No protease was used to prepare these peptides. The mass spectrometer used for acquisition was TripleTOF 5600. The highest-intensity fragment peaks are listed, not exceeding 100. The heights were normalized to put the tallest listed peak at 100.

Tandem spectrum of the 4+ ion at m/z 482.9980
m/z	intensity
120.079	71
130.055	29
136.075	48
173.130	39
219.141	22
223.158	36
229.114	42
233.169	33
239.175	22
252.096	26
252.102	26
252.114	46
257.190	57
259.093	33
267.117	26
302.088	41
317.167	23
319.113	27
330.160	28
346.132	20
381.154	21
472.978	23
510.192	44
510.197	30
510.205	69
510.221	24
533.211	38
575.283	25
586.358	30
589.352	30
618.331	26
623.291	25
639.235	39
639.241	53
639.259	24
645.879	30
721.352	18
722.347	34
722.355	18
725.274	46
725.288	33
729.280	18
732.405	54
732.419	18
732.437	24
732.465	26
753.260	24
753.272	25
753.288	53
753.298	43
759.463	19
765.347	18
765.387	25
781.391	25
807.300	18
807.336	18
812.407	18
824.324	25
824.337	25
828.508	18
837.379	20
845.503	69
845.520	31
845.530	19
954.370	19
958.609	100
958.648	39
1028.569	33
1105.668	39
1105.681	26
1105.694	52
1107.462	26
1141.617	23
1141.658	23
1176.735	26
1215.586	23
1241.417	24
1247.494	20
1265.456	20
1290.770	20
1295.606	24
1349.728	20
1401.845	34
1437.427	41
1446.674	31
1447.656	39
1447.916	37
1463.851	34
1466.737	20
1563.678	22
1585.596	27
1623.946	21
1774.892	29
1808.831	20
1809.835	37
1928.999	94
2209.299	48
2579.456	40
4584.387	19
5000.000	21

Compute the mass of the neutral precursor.
With 1.00728 as the proton mass, (m/z − 1.00728) × 4 = 1927.963 Da.

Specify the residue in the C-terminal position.
Q, that is, glutamine.

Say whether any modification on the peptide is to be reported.
None to report.

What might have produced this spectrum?
HNEEENAFILDTLKKQ
Probability: 99%
Lower-ranked matches: none in contention

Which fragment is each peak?
m/z 120.079: imm. F
m/z 252.114: b2+
m/z 381.154: b3+
m/z 510.192: b4+
m/z 639.235: b5+
m/z 645.879: y11++
m/z 725.288: a6+
m/z 732.419: y6+
m/z 753.272: b6+
m/z 807.300: b7-NH3+
m/z 824.324: b7+
m/z 845.503: y7+
m/z 954.370: b8-NH3+
m/z 958.609: y8+
m/z 1105.668: y9+
m/z 1290.770: y11+
m/z 1774.892: y15-NH3+

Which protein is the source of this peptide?
CD302 antigen (CD302, Q8IX05), residues 67 to 82.